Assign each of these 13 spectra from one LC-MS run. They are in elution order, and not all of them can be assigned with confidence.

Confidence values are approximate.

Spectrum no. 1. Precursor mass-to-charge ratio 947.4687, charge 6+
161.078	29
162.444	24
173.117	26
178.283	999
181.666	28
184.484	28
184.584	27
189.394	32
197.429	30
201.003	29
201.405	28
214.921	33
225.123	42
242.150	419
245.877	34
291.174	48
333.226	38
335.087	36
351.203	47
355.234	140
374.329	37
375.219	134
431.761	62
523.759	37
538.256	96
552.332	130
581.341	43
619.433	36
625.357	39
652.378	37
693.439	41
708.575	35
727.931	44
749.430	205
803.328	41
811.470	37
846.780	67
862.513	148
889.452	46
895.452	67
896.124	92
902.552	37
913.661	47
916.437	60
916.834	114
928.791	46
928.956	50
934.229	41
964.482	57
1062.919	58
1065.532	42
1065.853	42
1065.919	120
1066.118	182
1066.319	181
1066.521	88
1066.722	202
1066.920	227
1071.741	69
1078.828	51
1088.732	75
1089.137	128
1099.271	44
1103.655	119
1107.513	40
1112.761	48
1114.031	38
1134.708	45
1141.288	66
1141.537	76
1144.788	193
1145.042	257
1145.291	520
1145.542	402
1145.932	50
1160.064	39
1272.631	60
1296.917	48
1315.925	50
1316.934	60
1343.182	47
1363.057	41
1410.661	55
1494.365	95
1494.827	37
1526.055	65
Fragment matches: -
First choice: none found
Measured neutral mass: 5678.769 Da

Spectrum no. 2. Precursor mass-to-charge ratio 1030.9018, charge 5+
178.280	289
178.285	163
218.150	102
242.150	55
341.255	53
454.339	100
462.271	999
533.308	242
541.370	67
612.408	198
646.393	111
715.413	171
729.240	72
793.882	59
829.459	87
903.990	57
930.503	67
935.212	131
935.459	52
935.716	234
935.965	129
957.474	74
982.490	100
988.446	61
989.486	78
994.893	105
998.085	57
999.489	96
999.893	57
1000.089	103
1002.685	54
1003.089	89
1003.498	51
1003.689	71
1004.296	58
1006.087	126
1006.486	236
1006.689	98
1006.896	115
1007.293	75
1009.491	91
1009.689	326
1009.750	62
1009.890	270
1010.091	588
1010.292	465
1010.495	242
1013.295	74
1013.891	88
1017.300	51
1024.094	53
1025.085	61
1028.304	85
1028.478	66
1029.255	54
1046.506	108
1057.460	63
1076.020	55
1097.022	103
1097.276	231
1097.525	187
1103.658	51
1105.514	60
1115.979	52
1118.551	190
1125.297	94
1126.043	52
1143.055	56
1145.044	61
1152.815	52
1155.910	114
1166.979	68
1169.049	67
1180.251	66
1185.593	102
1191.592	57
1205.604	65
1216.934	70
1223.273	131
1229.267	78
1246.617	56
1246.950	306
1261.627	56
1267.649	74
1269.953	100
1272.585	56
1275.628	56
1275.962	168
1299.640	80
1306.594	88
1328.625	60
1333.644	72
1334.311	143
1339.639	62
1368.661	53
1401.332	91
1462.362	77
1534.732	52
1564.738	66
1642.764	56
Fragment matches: -
First choice: no reliable match
Measured neutral mass: 5149.473 Da

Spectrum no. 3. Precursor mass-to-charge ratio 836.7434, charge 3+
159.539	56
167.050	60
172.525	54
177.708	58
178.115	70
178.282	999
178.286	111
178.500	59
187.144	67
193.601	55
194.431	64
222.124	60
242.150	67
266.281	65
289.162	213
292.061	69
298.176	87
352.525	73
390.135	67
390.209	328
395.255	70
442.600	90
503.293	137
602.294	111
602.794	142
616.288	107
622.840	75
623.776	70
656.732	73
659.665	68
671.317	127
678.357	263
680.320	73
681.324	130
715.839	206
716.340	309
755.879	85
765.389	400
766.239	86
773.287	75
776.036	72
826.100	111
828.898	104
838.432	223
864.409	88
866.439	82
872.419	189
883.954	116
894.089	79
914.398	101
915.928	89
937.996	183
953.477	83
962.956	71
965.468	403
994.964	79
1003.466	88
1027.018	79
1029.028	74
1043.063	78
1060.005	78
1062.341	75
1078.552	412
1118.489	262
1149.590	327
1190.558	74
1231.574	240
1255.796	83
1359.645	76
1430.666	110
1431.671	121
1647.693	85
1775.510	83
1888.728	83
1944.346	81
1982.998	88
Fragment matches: -
First choice: no peptide assigned
Measured neutral mass: 2507.208 Da

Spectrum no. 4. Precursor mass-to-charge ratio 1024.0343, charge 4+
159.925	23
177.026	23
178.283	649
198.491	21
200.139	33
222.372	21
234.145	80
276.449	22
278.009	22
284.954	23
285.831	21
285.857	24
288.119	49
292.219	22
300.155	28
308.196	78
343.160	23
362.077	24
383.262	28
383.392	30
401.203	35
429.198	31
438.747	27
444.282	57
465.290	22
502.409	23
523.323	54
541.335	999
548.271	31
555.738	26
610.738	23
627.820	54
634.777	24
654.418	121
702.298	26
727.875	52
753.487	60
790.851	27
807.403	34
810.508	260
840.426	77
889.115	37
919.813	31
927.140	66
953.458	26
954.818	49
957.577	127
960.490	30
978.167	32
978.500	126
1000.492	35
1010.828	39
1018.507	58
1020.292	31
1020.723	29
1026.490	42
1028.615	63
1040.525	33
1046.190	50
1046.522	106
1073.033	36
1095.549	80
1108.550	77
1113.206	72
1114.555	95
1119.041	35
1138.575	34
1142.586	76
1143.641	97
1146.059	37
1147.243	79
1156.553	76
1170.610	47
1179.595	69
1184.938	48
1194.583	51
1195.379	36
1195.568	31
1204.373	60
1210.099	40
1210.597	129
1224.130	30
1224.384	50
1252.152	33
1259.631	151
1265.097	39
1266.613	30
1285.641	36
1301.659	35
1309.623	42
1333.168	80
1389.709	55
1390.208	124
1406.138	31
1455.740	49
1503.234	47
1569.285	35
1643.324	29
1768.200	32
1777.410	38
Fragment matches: 234.145: y2, 288.119: internal TAD, 308.196: internal LPP, 401.203: internal LTAD, 444.282: y4, 523.323: y5-18, 541.335: y5, 627.820: b11(2+), 654.418: y6, 727.875: b13(2+), 753.487: y7, 810.508: y8, 889.115: b25(3+), 957.577: y9, 960.490: b27(3+), 1028.615: y10, 1046.190: b30(3+), 1046.522: b30(3+) M+1, 1143.641: y11, 1147.243: b33(3+), 1184.938: b34(3+), 1210.099: b23(2+), 1259.631: b24(2+), 1333.168: b25(2+), 1389.709: b26(2+), 1390.208: b26(2+) M+1
First choice: AAYPIHM(ox)INNIVTPSM(ox)AGHPSAIVFLTADAFGVLPPISK
Conf.: strong
Calculated monoisotopic mass: 4092.1217 Da
Precursor error: -3.3 ppm
Measured neutral mass: 4092.108 Da
Residues the ladder does not order: A1-I11, V12-T13, P14-I23, P36-I37, S38-K39

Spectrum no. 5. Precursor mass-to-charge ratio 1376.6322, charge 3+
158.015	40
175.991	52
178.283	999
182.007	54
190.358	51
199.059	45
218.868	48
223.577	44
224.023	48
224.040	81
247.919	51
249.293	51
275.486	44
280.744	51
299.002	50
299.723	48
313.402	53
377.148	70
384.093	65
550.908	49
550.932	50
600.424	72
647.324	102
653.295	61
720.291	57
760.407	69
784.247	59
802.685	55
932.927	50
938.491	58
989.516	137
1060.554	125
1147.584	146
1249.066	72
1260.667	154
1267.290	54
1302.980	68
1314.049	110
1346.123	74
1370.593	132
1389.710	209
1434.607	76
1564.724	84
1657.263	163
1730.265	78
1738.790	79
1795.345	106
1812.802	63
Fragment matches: 377.148: b3, 647.324: y5, 653.295: b5, 760.407: y6, 989.516: y8, 1060.554: y9, 1147.584: y10, 1260.667: y11, 1389.710: y12, 1434.607: b24(2+)
First choice: TM(ox)QYLYANGDQHVFMDTSSYEQLELSATQIEEELK
Conf.: strong
Calculated monoisotopic mass: 4126.8664 Da
Precursor error: +2.0 ppm
Measured neutral mass: 4126.875 Da
Residues the ladder does not order: T1-Q3, Y4-L5, Y6-L23, T28-Q29, E31-K35

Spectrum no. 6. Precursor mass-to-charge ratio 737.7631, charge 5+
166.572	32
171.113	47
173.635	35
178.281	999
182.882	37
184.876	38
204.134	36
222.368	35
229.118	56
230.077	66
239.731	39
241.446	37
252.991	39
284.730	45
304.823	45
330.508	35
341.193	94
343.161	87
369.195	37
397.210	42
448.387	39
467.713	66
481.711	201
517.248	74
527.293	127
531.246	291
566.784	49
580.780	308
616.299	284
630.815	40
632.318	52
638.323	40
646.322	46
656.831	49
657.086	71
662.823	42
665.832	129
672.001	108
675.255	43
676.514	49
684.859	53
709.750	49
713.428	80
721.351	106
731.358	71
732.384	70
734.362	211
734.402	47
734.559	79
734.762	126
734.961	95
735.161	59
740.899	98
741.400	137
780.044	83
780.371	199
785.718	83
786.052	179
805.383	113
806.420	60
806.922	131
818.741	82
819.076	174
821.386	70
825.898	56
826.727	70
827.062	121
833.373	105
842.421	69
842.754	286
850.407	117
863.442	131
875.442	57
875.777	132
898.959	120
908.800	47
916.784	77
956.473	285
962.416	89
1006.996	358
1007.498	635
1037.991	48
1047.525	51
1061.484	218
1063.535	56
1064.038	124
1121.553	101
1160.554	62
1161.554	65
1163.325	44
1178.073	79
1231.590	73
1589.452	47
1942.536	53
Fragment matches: -
First choice: no reliable match
Measured neutral mass: 3683.779 Da

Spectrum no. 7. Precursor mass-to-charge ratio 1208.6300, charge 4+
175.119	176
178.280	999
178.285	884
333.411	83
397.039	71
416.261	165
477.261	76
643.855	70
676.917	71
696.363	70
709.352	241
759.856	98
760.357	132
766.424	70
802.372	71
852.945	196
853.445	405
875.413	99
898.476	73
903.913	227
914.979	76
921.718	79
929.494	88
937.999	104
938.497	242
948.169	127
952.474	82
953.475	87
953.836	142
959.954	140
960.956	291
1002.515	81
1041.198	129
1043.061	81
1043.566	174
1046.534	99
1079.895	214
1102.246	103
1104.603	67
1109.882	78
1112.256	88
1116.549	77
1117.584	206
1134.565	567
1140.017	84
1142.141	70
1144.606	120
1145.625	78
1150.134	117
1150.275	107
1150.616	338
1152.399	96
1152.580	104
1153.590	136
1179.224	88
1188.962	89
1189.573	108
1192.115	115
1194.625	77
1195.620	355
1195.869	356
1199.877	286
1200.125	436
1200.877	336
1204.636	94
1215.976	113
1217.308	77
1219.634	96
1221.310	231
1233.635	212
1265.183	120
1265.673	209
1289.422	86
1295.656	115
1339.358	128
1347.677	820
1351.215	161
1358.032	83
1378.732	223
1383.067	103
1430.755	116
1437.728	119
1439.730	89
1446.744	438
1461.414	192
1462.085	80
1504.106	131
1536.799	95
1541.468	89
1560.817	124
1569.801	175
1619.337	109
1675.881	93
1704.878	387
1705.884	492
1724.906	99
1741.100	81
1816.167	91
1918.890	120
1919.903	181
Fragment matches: -
First choice: not identified
Measured neutral mass: 4830.491 Da

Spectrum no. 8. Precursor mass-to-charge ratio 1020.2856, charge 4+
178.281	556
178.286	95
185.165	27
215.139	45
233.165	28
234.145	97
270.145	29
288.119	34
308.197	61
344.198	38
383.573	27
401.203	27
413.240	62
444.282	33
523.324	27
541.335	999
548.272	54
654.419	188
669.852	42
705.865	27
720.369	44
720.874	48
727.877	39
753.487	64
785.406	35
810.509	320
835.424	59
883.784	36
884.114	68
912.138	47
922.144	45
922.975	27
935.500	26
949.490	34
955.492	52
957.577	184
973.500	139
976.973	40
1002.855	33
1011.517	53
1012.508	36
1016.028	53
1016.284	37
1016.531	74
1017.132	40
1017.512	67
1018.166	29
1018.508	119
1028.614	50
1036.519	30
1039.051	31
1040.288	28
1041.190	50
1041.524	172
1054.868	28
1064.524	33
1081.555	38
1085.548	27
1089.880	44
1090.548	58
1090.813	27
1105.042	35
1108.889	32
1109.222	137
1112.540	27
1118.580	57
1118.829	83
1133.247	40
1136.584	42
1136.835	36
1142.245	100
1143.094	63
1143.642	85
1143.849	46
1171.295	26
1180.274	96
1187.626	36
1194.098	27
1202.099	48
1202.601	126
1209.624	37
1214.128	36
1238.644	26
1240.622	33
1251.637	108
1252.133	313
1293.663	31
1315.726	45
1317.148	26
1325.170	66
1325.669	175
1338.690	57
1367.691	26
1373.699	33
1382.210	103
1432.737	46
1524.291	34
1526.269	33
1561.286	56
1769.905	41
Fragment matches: 215.139: internal LT, 234.145: y2, 288.119: internal TAD, 308.197: internal LPP, 401.203: internal LTAD, 444.282: y4, 523.324: y5-18, 541.335: y5, 654.419: y6, 669.852: b12(2+), 720.369: b13(2+), 720.874: b13(2+) M+1, 753.487: y7, 810.509: y8, 884.114: b25(3+), 955.492: b27(3+), 957.577: y9, 1012.508: b9, 1016.028: precursor-17(4+), 1016.284: precursor-17(4+) M+1, 1016.531: precursor-17(4+) M+2, 1017.512: b29(3+), 1018.508: b19(2+), 1028.614: y10, 1041.190: b30(3+), 1041.524: b30(3+) M+1, 1109.222: b32(3+), 1142.245: b33(3+), 1143.642: y11, 1194.098: b23-17(2+), 1202.601: b23(2+), 1252.133: b24(2+), 1315.726: y13, 1317.148: b25-17(2+), 1325.669: b25(2+), 1338.690: b12, 1373.699: b26-17(2+), 1382.210: b26(2+), 1432.737: b27(2+), 1561.286: b30(2+)
First choice: AAYPIHMIDNIVTPSM(ox)AGHPSAIVFLTADAFGVLPPISK
Conf.: strong
Calculated monoisotopic mass: 4077.1108 Da
Precursor error: +0.6 ppm
Measured neutral mass: 4077.113 Da
Residues the ladder does not order: A1-D9, N10-V12, P14-H19, P20-I23, P36-I37, S38-K39

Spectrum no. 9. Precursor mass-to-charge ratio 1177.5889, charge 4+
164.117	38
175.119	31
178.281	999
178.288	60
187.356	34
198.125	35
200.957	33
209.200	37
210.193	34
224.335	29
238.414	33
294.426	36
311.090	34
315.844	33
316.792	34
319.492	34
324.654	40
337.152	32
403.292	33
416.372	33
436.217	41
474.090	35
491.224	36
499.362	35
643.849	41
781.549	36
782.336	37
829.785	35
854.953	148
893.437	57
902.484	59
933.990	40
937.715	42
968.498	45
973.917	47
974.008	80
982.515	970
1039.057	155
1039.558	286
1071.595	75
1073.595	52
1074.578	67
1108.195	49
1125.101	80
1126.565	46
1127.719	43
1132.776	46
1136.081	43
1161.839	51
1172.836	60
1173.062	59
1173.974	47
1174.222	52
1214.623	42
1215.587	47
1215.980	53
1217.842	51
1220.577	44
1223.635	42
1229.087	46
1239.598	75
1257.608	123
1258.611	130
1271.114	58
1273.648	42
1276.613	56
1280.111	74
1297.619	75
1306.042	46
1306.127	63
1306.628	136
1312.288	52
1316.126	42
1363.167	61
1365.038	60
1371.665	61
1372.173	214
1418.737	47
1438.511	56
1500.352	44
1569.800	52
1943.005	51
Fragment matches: -
First choice: unknown
Measured neutral mass: 4706.326 Da

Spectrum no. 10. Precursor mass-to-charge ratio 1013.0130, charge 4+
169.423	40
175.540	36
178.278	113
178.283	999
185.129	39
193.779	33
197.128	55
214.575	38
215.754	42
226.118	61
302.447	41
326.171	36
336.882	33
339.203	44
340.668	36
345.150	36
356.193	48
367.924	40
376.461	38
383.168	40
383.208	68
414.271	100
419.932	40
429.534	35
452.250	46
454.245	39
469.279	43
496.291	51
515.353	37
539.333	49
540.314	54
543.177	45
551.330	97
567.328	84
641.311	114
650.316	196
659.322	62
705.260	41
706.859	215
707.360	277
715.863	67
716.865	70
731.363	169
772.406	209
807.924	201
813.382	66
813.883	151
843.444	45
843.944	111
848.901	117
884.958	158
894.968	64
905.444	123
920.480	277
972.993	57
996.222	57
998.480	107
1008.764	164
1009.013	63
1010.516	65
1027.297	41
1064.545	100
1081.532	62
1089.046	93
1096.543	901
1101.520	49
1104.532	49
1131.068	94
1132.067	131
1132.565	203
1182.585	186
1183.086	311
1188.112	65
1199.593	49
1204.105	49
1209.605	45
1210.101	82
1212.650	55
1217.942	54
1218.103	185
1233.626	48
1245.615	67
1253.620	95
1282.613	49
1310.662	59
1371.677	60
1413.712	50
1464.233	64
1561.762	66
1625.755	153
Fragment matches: 185.129: b2, 356.193: b4, 383.208: internal PVW, 414.271: y4, 452.250: b5-17, 454.245: internal APVW, 469.279: b5, 496.291: internal PVWI, 540.314: b6, 551.330: y5, 567.328: internal PVWIA, 731.363: y19(3+), 813.382: y14(2+), 848.901: y15(2+), 905.444: y16(2+), 998.480: y17(2+), 1008.764: precursor-17(4+), 1009.013: precursor-17(4+) M+1, 1064.545: y19-64(2+), 1096.543: y19(2+), 1132.067: y20(2+), 1132.565: y20(2+) M+1, 1182.585: y21(2+), 1183.086: y21(2+) M+1, 1218.103: y22(2+), 1253.620: y23(2+), 1561.762: y14-64, 1625.755: y14
First choice: LANGIADDMLTTTLLAATAPVWIAPAMNVHM(ox)YDHPAVK
Conf.: weak
Also possible: LANGIADDMLTTTLLAATAPVWIAPAM(ox)NVHMYDHPAVK (weak)
Measured neutral mass: 4048.023 Da

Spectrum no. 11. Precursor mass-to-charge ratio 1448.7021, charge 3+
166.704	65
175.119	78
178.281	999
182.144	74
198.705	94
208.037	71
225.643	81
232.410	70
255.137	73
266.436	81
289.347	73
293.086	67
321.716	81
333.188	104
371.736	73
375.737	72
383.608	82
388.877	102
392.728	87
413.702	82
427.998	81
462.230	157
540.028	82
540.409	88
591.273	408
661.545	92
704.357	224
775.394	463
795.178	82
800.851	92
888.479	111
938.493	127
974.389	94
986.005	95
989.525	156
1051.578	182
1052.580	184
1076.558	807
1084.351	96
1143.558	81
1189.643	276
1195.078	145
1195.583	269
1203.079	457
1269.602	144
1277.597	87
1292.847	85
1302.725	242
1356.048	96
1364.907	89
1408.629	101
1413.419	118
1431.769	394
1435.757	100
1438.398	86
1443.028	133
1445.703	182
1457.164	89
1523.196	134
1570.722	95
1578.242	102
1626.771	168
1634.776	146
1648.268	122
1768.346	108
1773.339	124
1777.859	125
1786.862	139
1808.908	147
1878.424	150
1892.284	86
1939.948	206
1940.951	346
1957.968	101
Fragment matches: 175.119: y1, 333.188: y3, 462.230: y4, 591.273: y5, 704.357: y6, 775.394: y7, 888.479: y8, 938.493: b9, 989.525: y9, 1051.578: b10, 1052.580: b10 M+1, 1076.558: y10, 1189.643: y11, 1203.079: y22(2+), 1302.725: y12, 1431.769: y13, 1443.028: precursor-17(3+), 1457.164: b27(2+), 1578.242: b29(2+), 1634.776: b30(2+), 1808.908: b17, 1939.948: b18, 1940.951: b18 M+1
First choice: TTDVTGIIHLPEGVEM(ox)VMPGDNTEM(ox)NVELISTIAIEEGTR
Conf.: strong
Calculated monoisotopic mass: 4343.0859 Da
Precursor error: -0.3 ppm
Measured neutral mass: 4343.084 Da
Residues the ladder does not order: T1-H9, P11-V17, P19-V27, G38-T39

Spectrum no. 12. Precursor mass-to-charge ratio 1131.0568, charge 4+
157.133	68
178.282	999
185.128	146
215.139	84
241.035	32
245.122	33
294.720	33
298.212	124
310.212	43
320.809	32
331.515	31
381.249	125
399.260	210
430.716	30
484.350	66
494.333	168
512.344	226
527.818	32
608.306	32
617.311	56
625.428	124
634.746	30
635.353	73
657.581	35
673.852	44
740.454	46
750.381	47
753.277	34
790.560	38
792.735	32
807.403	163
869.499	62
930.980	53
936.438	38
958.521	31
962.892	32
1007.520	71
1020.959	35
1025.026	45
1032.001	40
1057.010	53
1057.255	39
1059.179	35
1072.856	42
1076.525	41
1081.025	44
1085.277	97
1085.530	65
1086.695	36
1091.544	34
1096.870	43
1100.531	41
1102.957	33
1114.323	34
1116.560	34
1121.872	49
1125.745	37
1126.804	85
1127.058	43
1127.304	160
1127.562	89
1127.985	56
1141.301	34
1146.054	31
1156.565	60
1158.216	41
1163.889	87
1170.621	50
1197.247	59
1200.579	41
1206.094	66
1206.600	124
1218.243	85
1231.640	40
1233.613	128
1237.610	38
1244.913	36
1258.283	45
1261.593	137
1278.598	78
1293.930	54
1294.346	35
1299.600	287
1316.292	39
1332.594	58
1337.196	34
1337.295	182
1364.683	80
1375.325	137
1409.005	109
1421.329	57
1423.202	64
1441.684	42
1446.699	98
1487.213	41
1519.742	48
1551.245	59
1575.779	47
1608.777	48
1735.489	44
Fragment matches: 157.133: a2, 185.128: b2, 298.212: b3, 381.249: b4-18, 399.260: b4, 484.350: a5, 494.333: b5-18, 512.344: b5, 608.306: y11-18(2+), 617.311: y11(2+), 625.428: b6, 635.353: y5, 673.852: y12(2+), 740.454: b7, 750.381: y6, 807.403: y7, 869.499: b8, 1007.520: y9, 1059.179: b27(3+), 1096.870: b28(3+), 1126.804: precursor-17(4+), 1127.058: precursor-17(4+) M+1, 1127.304: precursor-17(4+) M+2, 1127.562: precursor-17(4+) M+3, 1156.565: y20(2+), 1163.889: y30(3+), 1206.094: y21(2+), 1206.600: y21(2+) M+1, 1218.243: y31(3+), 1233.613: y11, 1299.600: y33(3+), 1337.295: y34(3+), 1364.683: y24(2+), 1551.245: y27(2+)
First choice: ALLTLIDEYQM(ox)LEEDGFIVAEHDREVELPETVGDLVM(ox)TR
Conf.: strong
Calculated monoisotopic mass: 4520.1979 Da
Precursor error: +0.1 ppm
Measured neutral mass: 4520.198 Da
Residues the ladder does not order: A1-L2, Q10-L12, E13-D15, G16-I18, A20-E27, P29-E30, T31-V32, L35-R39

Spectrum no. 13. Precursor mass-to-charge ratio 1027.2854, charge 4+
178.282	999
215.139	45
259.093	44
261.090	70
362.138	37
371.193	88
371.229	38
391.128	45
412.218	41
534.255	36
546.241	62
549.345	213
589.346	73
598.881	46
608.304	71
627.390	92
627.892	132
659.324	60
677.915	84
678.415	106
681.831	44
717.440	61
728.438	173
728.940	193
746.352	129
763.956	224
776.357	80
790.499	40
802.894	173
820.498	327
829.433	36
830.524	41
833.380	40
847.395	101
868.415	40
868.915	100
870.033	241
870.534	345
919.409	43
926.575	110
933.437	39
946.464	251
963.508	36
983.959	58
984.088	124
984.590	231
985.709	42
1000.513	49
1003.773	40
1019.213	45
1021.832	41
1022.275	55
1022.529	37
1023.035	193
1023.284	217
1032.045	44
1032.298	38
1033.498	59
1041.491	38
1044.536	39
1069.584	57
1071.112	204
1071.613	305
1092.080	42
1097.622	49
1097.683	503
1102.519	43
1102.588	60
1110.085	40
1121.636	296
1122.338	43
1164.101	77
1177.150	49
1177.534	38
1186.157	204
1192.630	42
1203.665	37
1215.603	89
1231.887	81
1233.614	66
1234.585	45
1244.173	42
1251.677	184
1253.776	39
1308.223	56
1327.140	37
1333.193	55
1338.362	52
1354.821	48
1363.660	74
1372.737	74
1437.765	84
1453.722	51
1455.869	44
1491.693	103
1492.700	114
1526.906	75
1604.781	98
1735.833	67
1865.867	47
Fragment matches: 215.139: a2, 259.093: internal EE, 261.090: internal ME, 362.138: internal MET, 371.193: b3, 391.128: internal TC[+71.0371]D, 534.255: b4, 549.345: y10(2+), 589.346: y5, 598.881: y11(2+), 627.390: y12(2+), 627.892: y12(2+) M+1, 677.915: y13(2+), 678.415: y13(2+) M+1, 717.440: y6, 728.438: y14(2+), 728.940: y14(2+) M+1, 763.956: y15(2+), 776.357: b7, 820.498: y16(2+), 830.524: y7, 847.395: b8, 870.033: y17(2+), 870.534: y17(2+) M+1, 926.575: y18(2+), 946.464: b9, 984.088: y19(2+), 984.590: y19(2+) M+1, 1023.035: precursor-17(4+), 1023.284: precursor-17(4+) M+1, 1033.498: b10, 1071.112: y20(2+), 1071.613: y20(2+) M+1, 1097.683: y10, 1102.519: b11-18, 1121.636: y21(2+), 1177.150: y22-18(2+), 1186.157: y22(2+), 1215.603: b12-18, 1233.614: b12, 1251.677: y23(2+), 1253.776: y12, 1308.223: y24(2+), 1354.821: y13, 1372.737: y25(2+), 1455.869: y14, 1491.693: b14, 1492.700: b14 M+1, 1526.906: y15, 1604.781: b15, 1735.833: b16
First choice: LEQYGGQAVSSIEELMETC[+71.0371]DIVIATTGVPGLIKPAFVR
Conf.: strong
Measured neutral mass: 4105.112 Da

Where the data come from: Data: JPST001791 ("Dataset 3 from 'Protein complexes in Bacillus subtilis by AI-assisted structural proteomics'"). Sample origin: Bacillus subtilis subsp. subtilis str. 168. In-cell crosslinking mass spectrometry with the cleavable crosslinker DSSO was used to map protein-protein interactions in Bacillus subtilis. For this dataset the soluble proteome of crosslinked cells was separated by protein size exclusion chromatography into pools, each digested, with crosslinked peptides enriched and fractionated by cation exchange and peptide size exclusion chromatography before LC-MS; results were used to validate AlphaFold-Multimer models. Sample conditions: strain: 168; material: cells, soluble proteome; treatment: in-cell crosslinking with DSSO; extract: crosslinked peptides enriched by cation exchange and size exclusion chromatography. Protein cleavage by trypsin. The experiment used Orbitrap Fusion Lumos as its mass spectrometer.